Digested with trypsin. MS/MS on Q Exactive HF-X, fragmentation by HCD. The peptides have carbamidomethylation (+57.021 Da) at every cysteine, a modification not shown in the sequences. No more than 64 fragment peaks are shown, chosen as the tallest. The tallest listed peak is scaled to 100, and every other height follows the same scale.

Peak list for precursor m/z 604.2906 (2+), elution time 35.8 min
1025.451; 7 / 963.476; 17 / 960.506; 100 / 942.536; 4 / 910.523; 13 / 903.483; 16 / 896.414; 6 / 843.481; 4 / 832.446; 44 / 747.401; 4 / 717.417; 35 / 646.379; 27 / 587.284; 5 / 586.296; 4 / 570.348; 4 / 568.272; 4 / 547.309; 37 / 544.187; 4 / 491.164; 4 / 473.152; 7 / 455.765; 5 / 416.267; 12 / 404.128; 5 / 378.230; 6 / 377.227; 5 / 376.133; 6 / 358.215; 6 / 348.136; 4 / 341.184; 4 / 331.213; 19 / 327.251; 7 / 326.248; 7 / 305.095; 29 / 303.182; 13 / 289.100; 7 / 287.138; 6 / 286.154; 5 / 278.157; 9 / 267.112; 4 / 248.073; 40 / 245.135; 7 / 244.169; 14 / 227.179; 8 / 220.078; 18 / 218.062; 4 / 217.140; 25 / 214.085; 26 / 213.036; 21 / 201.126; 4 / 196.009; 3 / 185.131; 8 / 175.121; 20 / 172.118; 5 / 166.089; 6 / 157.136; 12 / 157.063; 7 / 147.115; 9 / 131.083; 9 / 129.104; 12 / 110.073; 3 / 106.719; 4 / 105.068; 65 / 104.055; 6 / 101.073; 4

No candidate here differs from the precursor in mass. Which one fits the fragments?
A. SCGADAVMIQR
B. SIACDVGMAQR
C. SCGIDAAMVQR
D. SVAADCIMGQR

A fits best. Match counts for b and y ions: 13 for A, 3 for B, 6 for C and 2 for D.

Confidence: confident
Identified fragments: 175.12 = y_1 | 303.18 = y_2 | 416.27 = y_3 | 547.31 = y_4 | 646.38 = y_5 | 717.42 = y_6 | 832.45 = y_7 | 903.48 = y_8 | 960.51 = y_9 | 248.07 = b_2 | 305.10 = b_3 | 376.13 = b_4 | 491.16 = b_5 | 286.15 = y_2-NH3 | 473.15 = b_5-H2O | 544.19 = b_6-H2O | 220.08 = a_2 | 348.14 = a_4 | 217.14 = int. MI-CO | 218.06 = int. CG | 245.14 = int. MI | 289.10 = int. CGA | 404.13 = int. CGAD | 101.07 = Q immonium | 104.06 = M immonium